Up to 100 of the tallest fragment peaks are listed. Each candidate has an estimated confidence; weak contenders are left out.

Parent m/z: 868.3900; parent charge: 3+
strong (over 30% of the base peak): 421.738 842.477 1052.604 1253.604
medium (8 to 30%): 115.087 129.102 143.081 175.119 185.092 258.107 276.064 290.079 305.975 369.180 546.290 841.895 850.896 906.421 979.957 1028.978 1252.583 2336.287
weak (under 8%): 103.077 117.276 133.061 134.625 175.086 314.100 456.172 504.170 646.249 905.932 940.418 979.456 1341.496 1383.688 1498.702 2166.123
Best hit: AADC(cam)EVEQW(ox)DSDEPIPAKELER (prob. 35%)
Measured neutral mass: 2602.148 Da
Peak identities: 842.477 (y7+) | 1052.604 (y9+) | 421.738 (y7++) | 841.895 (y14-H2O++) | 276.064 (int. DC(cam)) | 979.957 (y16++ isotope) | 290.079 (int. C(cam)E) | 115.087 (a2+) | 546.290 (y4+) | 143.081 (b2+) | 258.107 (b3+) | 1028.978 (y17++) | 175.119 (y1+) | 850.896 (y14++) | 906.421 (y15-NH3++) | 1383.688 (y12+) | 979.456 (y16++) | 905.932 (y15-H2O++) | 646.249 (b6+) | 504.170 (int. DC(cam)EV)

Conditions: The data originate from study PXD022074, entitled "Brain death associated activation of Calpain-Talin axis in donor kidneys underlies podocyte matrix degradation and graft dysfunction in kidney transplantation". In terms of species, the sample is from Homo sapiens. Sample conditions: run type: fraction series; material: kidney cortex biopsy, pooled; fraction: gel slice 16. Protease: trypsin. Acquisition instrument: Q Exactive HF.